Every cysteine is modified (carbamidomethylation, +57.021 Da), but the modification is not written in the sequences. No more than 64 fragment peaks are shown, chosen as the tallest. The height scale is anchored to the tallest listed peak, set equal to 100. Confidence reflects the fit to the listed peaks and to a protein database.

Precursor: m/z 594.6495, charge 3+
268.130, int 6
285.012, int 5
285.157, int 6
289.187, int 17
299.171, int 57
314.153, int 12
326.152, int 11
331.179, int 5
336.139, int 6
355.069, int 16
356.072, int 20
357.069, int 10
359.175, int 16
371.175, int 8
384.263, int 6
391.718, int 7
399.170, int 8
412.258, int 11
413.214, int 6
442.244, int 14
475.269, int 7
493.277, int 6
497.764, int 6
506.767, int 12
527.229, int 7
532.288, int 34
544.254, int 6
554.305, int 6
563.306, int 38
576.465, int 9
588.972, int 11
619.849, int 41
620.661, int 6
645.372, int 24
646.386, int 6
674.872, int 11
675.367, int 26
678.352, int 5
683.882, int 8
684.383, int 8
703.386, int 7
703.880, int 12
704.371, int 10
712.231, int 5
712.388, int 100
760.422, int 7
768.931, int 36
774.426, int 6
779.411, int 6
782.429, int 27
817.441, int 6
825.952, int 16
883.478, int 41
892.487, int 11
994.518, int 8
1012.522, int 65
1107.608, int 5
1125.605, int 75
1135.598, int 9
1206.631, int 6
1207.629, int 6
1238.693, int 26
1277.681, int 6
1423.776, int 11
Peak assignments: 712.388 y13 2+; 1125.605 y10; 1012.522 y9; 299.171 int. IGQ; 619.849 y11 2+; 883.478 y8; 563.306 y10 2+; 768.931 y14 2+; 532.288 y5; 782.429 y7; 1238.693 y11; 675.367 y12-NH3 2+; 645.372 y6; 289.187 y3; 359.175 b3; 825.952 y15 2+; 442.244 y8 2+; 703.880 y13-NH3 2+; 506.767 y9 2+; 588.972 precursor-NH3 3+; 1423.776 y13; 412.258 int. IGQI; 674.872 y12-H2O 2+; 994.518 y9-H2O; 684.383 y12 2+ M+1; 683.882 y12 2+; 399.170 b4-NH3; 703.386 y13-H2O 2+; 475.269 y4; 391.718 y7 2+; 760.422 y14-NH3 2+; 527.229 b5-NH3; 285.157 int. NIG; 544.254 b5; 554.305 y10-H2O 2+; 817.441 y15-NH3 2+; 413.214 int. NIGQ; 497.764 y9-H2O 2+; 331.179 a3
Shortlist:
  MNIGQILETHLGWAAK (confidence 99%)
Calculated monoisotopic mass: 1780.9294 Da; Precursor mass error: -1.5 ppm; Explained intensity: 80%; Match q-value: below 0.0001; Protein: DNA-directed RNA polymerase subunit beta (rpoB, Q1D7U3); Organism: Myxococcus xanthus; Precursor neutral mass: 1780.927 Da; Order taken from the database: A14-K16

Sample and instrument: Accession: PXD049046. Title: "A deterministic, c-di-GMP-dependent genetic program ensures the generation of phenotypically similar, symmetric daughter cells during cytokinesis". Organism: Myxococcus xanthus. Protease used: trypsin. The peptide ions were fragmented by HCD; the mass spectrometer was Orbitrap Exploris 480.